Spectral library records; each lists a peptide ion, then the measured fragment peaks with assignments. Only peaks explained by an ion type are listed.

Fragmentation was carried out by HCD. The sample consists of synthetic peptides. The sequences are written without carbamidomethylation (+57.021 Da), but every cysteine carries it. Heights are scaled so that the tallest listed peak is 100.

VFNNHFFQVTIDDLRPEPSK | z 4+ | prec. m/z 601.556
101.071:9.19 <Q immonium>
110.071:20.75 <H immonium>
120.081:100.00 <F immonium>
129.102:13.87 <y1-H2O>
130.086:14.60 <y1-NH3>
147.113:19.64 <y1>
187.144:32.20 <int TI-CO>
201.123:8.76 <int VT>
215.138:8.19 <int TI>
219.149:45.56 <a2>
234.144:9.61 <y2>
247.144:8.87 <b2>
252.109:7.43 <int NH>
276.132:10.26 <int FQ>
331.197:33.72 <y3>
413.742:31.18 <y7^2+>
496.287:11.79 <int LRPE>
513.219:17.72 <int FNNH>
528.769:10.97 <y9^2+>
557.290:9.52 <y5>
585.312:14.50 <y10^2+>
635.834:17.33 <y11^2+>
685.367:8.22 <y12^2+>
759.353:7.41 <b6>
826.477:31.96 <y7>
941.500:15.09 <y8>
1034.486:7.98 <b8>
1056.529:35.67 <y9>
1169.618:18.02 <y10>
1270.653:16.86 <y11>
Match confidence: high

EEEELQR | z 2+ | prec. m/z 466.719
102.055:55.52 <a1>
175.119:95.21 <y1>
231.097:46.63 <a2>
241.081:92.97 <b2-H2O>
259.092:44.97 <b2>
286.150:34.62 <y2-NH3>
303.176:100.00 <y2>
370.122:25.83 <b3-H2O>
399.235:15.05 <y3-NH3>
416.260:89.36 <y3>
527.294:27.15 <y4-H2O>
545.306:83.50 <y4>
656.336:26.90 <y5-H2O>
674.345:83.15 <y5>
803.393:15.42 <y6>
Match confidence: high